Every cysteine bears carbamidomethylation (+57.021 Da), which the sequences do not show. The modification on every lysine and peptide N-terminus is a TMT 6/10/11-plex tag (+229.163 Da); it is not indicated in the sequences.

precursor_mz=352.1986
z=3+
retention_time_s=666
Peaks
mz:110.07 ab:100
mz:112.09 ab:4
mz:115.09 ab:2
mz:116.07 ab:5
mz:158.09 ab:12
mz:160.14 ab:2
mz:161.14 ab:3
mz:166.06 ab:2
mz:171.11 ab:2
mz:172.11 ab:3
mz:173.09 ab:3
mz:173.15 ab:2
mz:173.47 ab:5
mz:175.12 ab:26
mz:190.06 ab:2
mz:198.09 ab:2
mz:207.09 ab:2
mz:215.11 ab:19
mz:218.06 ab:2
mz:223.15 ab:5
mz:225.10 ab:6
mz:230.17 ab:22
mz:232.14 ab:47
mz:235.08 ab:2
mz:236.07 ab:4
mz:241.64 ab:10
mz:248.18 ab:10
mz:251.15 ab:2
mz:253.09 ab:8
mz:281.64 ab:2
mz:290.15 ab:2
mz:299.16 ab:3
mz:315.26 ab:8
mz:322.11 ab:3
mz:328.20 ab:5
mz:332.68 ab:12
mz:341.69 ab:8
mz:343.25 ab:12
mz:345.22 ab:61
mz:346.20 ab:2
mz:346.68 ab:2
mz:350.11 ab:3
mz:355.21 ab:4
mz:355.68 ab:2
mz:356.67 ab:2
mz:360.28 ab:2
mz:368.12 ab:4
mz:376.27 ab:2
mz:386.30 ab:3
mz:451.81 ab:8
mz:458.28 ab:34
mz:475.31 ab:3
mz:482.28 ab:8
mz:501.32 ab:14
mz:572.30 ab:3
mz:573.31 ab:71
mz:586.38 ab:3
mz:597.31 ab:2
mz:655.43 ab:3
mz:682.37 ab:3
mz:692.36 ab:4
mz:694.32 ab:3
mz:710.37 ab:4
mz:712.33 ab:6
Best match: IDDHIGR - very high
Modifications: only the fixed ones | Chemical formula: C42[13C]4H76N13[15N]O14 | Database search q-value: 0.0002 | Species: Chaetomium thermophilum | Observed mass: 1053.574 Da | Residues whose order the peaks leave open: none
Explained peaks: imm H (110.07); imm R-NH3 (112.09); y1-NH3+ (158.09); IG internal (171.11); y1+ (175.12); y2-NH3+ (215.11); HI-CO internal (223.15); DH-CO internal (225.10); tag ion (230.17); y2+ (232.14); y4++ (241.64); HI internal (251.15); DH internal (253.09); y5-H2O++ (290.15); y5++ (299.16); a1+ (315.26); y3-NH3+ (328.20); b1+ (343.25); y3+ (345.22); p-H2O+++ (346.20); b4-H2O++ (346.68); b4++ (355.68); y6++ (356.67); DDH internal (368.12); b2+ (458.28); y4+ (482.28); b3+ (573.31); y5+ (597.31); a4+ (682.37); b4-H2O+ (692.36); y6-H2O+ (694.32); b4+ (710.37); y6+ (712.33)

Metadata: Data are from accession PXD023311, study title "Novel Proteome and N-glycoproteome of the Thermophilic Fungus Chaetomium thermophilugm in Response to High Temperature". The sample was obtained from Thermochaetoides thermophila. Peptides were generated by digestion with trypsin. Fragmentation was carried out by HCD, with Q Exactive Plus as the instrument.